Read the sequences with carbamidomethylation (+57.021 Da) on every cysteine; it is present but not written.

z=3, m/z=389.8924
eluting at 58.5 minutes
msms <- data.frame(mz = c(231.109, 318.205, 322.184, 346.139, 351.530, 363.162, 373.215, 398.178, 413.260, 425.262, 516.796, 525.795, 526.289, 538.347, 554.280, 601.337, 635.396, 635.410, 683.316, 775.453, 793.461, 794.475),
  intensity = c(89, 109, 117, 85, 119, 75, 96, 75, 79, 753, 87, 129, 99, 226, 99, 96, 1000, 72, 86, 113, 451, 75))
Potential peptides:
#1 VQFSAPIHLR | 0.90
Modified residues: none | Formula: C54H86N16O13 | Calculated mass: 1166.6560 Da | Matched intensity: 70% | Bond coverage: 4 of 9
Annotation: [(635.396, "y5"), (425.262, "y3"), (793.461, "y7"), (538.347, "y4"), (525.795, "y9-H2O 2+"), (775.453, "y7-H2O"), (318.205, "y5 2+"), (526.289, "y9-NH3 2+")]

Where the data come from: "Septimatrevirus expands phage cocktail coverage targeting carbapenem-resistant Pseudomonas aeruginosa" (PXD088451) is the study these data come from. The enzyme used for digestion was trypsin. Acquired on timsTOF HT.